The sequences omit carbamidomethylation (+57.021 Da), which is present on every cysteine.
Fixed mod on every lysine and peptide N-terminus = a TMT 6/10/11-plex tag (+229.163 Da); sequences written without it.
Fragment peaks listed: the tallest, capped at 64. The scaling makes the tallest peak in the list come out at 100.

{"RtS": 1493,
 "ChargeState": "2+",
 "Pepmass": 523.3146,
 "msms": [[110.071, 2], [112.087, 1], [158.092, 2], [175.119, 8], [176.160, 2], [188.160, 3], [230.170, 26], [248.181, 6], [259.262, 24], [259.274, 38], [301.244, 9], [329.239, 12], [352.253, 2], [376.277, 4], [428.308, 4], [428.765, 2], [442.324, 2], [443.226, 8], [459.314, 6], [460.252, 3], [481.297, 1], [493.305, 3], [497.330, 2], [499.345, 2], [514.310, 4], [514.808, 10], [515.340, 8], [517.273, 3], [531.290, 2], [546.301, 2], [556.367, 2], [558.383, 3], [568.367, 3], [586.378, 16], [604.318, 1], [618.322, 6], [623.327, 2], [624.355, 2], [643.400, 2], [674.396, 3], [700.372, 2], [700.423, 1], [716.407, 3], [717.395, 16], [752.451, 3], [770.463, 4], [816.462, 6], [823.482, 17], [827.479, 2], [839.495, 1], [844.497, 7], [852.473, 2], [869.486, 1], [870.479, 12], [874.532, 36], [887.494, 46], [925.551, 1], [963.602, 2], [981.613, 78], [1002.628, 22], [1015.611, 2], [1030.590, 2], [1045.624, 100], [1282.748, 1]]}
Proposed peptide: VVSAPSTR [99%]
PTMs: only the fixed ones
Theoretical neutral mass: 1044.6130 Da
Bonds covered: 6 of 7
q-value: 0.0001
Assignments: 112.087 -> immonium R-NH3, 158.092 -> y1-NH3, 175.119 -> y1, 230.170 -> intact tag, 301.244 -> a1, 329.239 -> b1, 428.308 -> b2, 443.226 -> y4-NH3, 460.252 -> y4, 497.330 -> b3-H2O, 514.310 -> prec-H2O++, 515.340 -> b3, 531.290 -> y5, 558.383 -> a4, 568.367 -> b4-H2O, 586.378 -> b4, 618.322 -> y6, 717.395 -> y7, 752.451 -> b6-H2O, 770.463 -> b6, 1045.624 -> prec

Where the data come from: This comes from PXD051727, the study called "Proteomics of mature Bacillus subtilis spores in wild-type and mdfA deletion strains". Species sampled: Bacillus subtilis PY79. Recorded for this sample: strain: PY79; material: mature spores; extract: high pH reversed-phase peptide fraction; fraction: 5. Protease: trypsin. Data were collected on Orbitrap Fusion.